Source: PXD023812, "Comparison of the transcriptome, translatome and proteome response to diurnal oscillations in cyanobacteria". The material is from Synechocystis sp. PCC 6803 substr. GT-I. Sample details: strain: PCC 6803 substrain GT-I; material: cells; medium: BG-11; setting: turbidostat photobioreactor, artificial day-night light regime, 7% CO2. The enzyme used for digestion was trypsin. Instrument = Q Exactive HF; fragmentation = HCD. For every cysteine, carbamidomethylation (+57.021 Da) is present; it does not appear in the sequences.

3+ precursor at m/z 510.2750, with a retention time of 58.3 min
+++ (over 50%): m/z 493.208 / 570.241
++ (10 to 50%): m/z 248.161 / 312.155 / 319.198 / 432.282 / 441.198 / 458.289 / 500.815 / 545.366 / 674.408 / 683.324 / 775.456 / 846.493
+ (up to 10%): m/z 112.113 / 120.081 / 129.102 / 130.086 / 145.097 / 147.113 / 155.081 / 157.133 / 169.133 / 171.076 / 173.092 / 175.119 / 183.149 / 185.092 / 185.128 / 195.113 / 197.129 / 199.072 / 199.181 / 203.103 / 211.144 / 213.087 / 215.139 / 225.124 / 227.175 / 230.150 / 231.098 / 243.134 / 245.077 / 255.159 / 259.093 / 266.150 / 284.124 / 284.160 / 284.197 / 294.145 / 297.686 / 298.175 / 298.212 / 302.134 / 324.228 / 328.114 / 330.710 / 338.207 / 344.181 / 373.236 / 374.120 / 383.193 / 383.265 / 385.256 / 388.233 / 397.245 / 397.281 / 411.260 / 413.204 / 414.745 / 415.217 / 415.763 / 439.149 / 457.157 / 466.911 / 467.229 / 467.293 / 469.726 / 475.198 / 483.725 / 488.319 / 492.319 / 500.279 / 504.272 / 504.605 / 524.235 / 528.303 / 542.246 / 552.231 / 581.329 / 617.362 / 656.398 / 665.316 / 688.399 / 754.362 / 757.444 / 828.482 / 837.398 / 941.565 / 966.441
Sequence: (+26)-LGDEELATEILATK, 90%
Modifications: an acetaldehyde adduct on the N-terminus; Calculated monoisotopic mass: 1527.8032 Da; Mass error: -0.0 ppm; Cleavages seen: 12 of 13; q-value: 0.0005
Fragment ions: 147.113 (y1 +K), 248.161 (y2 +T), 319.198 (y3 +A), 432.282 (y4 +L), 545.366 (y5 +I), 674.408 (y6 +E), 775.456 (y7 +T), 388.233 (y7++), 846.493 (y8 +A), 197.129 (b2 +(+26)-LG), 312.155 (b3 +D), 441.198 (b4 +E), 570.241 (b5 +E), 683.324 (b6 +L), 754.362 (b7 +A), 129.102 (y1-H2O), 130.086 (y1-NH3), 230.150 (y2-H2O), 656.398 (y6-H2O), 757.444 (y7-H2O), 828.482 (y8-H2O), 414.745 (y8-H2O++), 941.565 (y9-H2O), 294.145 (b3-H2O), 552.231 (b5-H2O), 665.316 (b6-H2O), 837.398 (b8-H2O), 966.441 (b9-H2O), 112.113 (a1), 169.133 (a2), 284.160 (a3), 413.204 (a4), 542.246 (a5), 504.272 (precursor-H2O+++), 145.097 (internal AT-CO), 155.081 (internal AT-H2O), 157.133 (internal LA-CO), 173.092 (internal AT), 185.128 (internal LA), 199.181 (internal IL-CO), 203.103 (internal TE-CO), 213.087 (internal TE-H2O), 215.139 (internal EL-CO), 225.124 (internal EL-H2O), 227.175 (internal IL), 231.098 (internal TE), 243.134 (internal EL), 245.077 (internal DE), 259.093 (internal EE), 284.124 (internal ATE-H2O), 298.212 (internal ILA), 302.134 (internal ATE), 344.181 (internal TEI), 374.120 (internal DEE), 415.217 (internal ELAT), 504.605 (precursor-H2O+++ M+1)